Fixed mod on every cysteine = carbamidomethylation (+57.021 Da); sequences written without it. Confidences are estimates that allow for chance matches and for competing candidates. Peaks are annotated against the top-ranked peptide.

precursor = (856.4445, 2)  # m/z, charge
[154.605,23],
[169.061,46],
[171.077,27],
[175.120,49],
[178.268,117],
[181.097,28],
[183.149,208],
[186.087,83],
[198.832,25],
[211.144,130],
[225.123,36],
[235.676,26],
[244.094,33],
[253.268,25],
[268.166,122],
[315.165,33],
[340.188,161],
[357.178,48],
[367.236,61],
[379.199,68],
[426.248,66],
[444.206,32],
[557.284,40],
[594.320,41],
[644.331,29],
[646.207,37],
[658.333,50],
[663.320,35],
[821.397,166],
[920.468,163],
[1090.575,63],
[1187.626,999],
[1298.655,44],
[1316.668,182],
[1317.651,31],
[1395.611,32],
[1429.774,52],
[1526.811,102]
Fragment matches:
175.120  y1 +R
426.248  y4 +GPP
557.284  y5 +M
658.333  y6 +T
821.397  y7 +Y
920.468  y8 +V
1090.575  y9 +K[+42.0106]
1187.626  y10 +P
594.320  y10++
1316.668  y11 +E
1429.774  y12 +L
1526.811  y13 +P
186.087  b2 +GQ
1298.655  y11-H2O
169.061  b2-NH3
379.199  b4-NH3
183.149  PL-CO internal
211.144  PL internal
268.166  PK[+42.0106] internal
340.188  PLE internal
367.236  PK[+42.0106]V internal
Match: GQPLEPK[+42.0106]VYTMGPPR
ID confidence: 0.90
Could also be: none
Modified residues: acetylation on K7
Formula: C77H122N20O22S
Share of listed intensity explained: 82%
Bonds covered: 11 of 14
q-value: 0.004
Observed mass: 1710.874 Da
Residues the ladder does not order: G1-Q2, G12-P14

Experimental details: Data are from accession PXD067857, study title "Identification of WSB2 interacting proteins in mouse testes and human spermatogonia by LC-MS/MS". The study's record names Homo sapiens and Mus musculus. Recorded for this sample: material: testis lysate; treatment: anti-WSB2 pull-down. Enzyme used for proteolysis: trypsin. What were the spectra measured on? Orbitrap Fusion Lumos. The software merged each recognised isotope cluster into one peak at charge 1.